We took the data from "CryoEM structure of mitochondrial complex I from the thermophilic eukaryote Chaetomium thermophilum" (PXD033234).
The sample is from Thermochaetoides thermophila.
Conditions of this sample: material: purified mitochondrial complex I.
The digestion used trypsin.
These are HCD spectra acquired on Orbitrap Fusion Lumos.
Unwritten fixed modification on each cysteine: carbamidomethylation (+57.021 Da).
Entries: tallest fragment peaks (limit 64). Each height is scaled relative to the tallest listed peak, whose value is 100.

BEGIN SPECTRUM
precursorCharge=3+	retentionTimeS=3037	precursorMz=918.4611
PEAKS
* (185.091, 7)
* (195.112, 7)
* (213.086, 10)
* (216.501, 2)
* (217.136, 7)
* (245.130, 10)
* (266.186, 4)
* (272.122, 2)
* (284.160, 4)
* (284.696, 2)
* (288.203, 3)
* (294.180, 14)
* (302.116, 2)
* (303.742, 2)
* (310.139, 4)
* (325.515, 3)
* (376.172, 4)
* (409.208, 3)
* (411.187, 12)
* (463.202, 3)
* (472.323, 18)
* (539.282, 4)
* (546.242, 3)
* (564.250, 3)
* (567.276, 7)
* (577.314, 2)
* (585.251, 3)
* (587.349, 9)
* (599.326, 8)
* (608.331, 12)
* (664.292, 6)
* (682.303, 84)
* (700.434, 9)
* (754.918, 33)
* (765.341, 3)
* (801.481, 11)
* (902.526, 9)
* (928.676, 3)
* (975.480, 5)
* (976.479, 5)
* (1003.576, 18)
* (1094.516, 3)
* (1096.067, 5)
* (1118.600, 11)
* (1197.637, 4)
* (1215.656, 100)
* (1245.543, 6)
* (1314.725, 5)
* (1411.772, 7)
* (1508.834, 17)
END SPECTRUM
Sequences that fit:
- IMMSTPPTDGVDPPVPDTTTLDALIR (prob. 99%)
Precursor mass error: -1.8 ppm; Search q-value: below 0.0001; Protein match: Putative complex I protein (CTHT_0052220, G0SDL6); Residues: 381-406; Protein's organism: Chaetomium thermophilum; Neutral mass: 2752.361 Da
Ion assignments:
mz,ion
288.203,y2
472.323,y4
587.349,y5
294.180,y5²⁺
700.434,y6
801.481,y7
902.526,y8
1003.576,y9
1118.600,y10
1215.656,y11
608.331,y11²⁺
1314.725,y12
1411.772,y13
1508.834,y14
754.918,y14²⁺
245.130,b2
376.172,b3
463.202,b4
564.250,b5
1245.543,b12
1197.637,y11-H2O
599.326,y11-H2O²⁺
546.242,b5-H2O
217.136,a2
185.091,internal-DP-CO
195.112,internal-PP
213.086,internal-DP
272.122,internal-DGV
310.139,internal-DPP
409.208,internal-VDPP
411.187,internal-PPTD
567.276,internal-PPTDGV
585.251,internal-PTDGVD